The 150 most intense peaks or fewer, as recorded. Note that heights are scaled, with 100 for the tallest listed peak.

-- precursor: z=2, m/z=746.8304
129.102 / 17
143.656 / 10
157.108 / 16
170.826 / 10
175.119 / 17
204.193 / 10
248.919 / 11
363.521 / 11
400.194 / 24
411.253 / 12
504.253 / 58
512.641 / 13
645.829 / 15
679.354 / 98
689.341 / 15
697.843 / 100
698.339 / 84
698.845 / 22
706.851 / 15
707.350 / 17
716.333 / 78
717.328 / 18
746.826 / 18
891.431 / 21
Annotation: 175.12 y1, 504.25 y4, 716.33 y6, 400.19 b3, 157.11 y1-H2O, 679.35 b6-H3PO4, 891.43 b8-H3PO4, 697.84 prec-H3PO4^2, 746.83 prec^2, 698.34 prec-H3PO4^2 isotope, 698.85 prec-H3PO4^2 2nd isotope
Candidate: RENPVT[+79.9663]PDQNSR (prob. 0.90)
Modifications: phosphorylation on T6; Theoretical neutral mass: 1491.6467 Da; Bonds covered: 4 of 11; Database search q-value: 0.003

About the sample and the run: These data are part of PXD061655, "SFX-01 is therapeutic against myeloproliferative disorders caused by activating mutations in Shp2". Origin (species): Mus musculus. Recorded for this sample: material: CD11b+ myeloid bone marrow cells; genotype: Ptpn11 D61G heterozygous; time: 2 h; medium: serum-free medium; extract: TiO2-enriched phosphopeptides. enzyme=trypsin. Acquisition instrument: Q Exactive.